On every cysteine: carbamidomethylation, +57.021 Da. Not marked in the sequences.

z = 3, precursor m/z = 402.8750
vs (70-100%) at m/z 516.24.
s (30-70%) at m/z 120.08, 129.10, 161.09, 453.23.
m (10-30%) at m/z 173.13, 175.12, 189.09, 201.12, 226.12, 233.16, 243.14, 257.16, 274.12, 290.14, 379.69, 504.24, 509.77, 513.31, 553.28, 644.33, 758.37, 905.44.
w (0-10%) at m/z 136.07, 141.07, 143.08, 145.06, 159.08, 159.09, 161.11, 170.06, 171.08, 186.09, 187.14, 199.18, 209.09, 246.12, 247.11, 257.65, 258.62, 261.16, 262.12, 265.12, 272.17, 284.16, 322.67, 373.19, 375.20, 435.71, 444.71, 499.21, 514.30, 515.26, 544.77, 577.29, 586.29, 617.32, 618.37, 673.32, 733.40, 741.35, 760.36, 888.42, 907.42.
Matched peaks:
175.12: y1
290.14: y2
516.24: y4
258.62: y4 2+
644.33: y5
322.67: y5 2+
758.37: y6
379.69: y6 2+
905.44: y7
453.23: y7 2+
509.77: y8 2+
553.28: y9 2+
189.09: b2
499.21: y4-NH3
741.35: y6-NH3
888.42: y7-NH3
444.71: y7-NH3 2+
544.77: y9-NH3 2+
171.08: b2-H2O
284.16: b3-H2O
161.09: a2
173.13: internal SL-CO
201.12: internal SL
233.16: internal LF-CO
243.14: internal NK
261.16: internal LF
262.12: internal FN
120.08: Imm-F
Possible identities: {"TSLFNKPEDR": "99%"}
Mods: none; Molecular formula: C52H83N15O18; Theoretical neutral mass: 1205.6041 Da; Matched intensity: 67%; Bonds covered: 8 of 9; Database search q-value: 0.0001; Protein: Glycogen [starch] synthase (gsy-1, Q9U2D9); Location: 484-493; Protein's organism: Caenorhabditis elegans; Precursor neutral mass: 1205.603 Da; Stretches of unproven order: P7-E8

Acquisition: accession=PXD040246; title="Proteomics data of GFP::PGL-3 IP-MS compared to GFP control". The origin of the sample is Caenorhabditis elegans. Sample details: material: embryos; treatment: heat stress (26 °C); extract: GFP-Trap immunoprecipitation. The digest was prepared with trypsin. Fragmentation by HCD; spectra measured on Orbitrap Exploris 480.